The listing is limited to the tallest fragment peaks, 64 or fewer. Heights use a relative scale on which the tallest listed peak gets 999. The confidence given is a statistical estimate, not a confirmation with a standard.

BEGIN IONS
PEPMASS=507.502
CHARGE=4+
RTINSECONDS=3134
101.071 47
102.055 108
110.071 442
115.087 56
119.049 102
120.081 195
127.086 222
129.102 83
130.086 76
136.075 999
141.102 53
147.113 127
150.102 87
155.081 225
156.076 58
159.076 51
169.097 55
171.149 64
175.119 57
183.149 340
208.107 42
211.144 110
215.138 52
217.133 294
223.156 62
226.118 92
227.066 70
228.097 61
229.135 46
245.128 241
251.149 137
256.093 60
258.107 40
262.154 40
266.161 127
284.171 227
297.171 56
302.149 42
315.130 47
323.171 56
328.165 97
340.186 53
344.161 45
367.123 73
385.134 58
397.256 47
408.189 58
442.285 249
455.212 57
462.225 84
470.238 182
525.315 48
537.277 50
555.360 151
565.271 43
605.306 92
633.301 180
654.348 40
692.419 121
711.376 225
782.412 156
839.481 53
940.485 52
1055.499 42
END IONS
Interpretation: GPAPFYPLEDGTAGEQLHK (near certain, 99%)
Modifications: none; Bond coverage: 13 of 18; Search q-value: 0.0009; Measured neutral mass: 2025.979 Da; Residues the ladder does not order: G1-P2, P7-E9, G11-T12, G14-E15
Assignments:
- y1, 147.113
- y2, 284.171
- y3, 397.256
- y4, 525.315
- y6, 711.376
- y7, 782.412
- y9, 940.485
- y10, 1055.499
- b2, 155.081
- b3, 226.118
- b4, 323.171
- b5, 470.238
- b6, 633.301
- y1-H2O, 129.102
- y1-NH3, 130.086
- y2-H2O, 266.161
- b3-H2O, 208.107
- a2, 127.086
- a6, 605.306
- internal PA-CO, 141.102
- internal GT, 159.076
- internal PA, 169.097
- internal PL-CO, 183.149
- internal PL, 211.144
- internal PF-CO, 217.133
- internal LH-CO, 223.156
- internal PF, 245.128
- internal LH, 251.149
- internal EQ, 258.107
- internal GEQ, 315.130
- internal PLE, 340.186
- internal PFY, 408.189
- internal PLED, 455.212
- imm(Q), 101.071
- imm(E), 102.055
- imm(H), 110.071
- imm(F), 120.081
- imm(Y), 136.075

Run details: The sample was digested using trypsin. Fragmentation: HCD; instrument: Q Exactive.